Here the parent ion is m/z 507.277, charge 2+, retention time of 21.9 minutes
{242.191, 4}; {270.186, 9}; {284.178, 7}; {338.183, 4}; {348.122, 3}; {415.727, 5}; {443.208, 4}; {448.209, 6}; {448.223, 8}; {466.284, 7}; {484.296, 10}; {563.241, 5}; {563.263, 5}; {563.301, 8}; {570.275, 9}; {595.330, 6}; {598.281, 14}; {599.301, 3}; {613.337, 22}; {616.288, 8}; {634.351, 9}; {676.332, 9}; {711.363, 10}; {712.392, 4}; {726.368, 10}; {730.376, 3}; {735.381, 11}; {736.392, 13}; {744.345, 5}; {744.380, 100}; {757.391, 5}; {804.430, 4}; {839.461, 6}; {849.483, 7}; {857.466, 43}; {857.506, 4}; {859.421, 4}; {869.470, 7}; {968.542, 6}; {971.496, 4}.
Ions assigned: y2 +HK (284.18); y4 +SI (484.30); y5 +E (613.34); y6 +M (744.38); y7 +L (857.47); b2 +[+57.0215]-VL (270.19); b6 (730.38); y4-H2O (466.28); y5-H2O (595.33); y6-H2O (726.37); y7-H2O (839.46); b5-H2O (599.30); b6-H2O (712.39); a2 (242.19)
Call: [+57.0215]-VLMESIHK
Certainty: highly likely
Molecular formula: C44H76N12O13S | Monoisotopic mass: 1012.5376 Da | Matched intensity: 57% | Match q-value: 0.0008

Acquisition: Species: Arabidopsis thaliana. Seedling proteins extracted in sucrose/Tris buffer, anti-GFP magnetic bead immunoprecipitation, DTT reduction, iodoacetamide alkylation, trypsin digestion; Easy-nLC 1200 coupled to timsTOF Pro LC-MS/MS. The sample: material: seedlings; time: 10 days; extract: anti-GFP immunoprecipitation. The peptides result from digestion with trypsin. Acquired on timsTOF Pro with CID.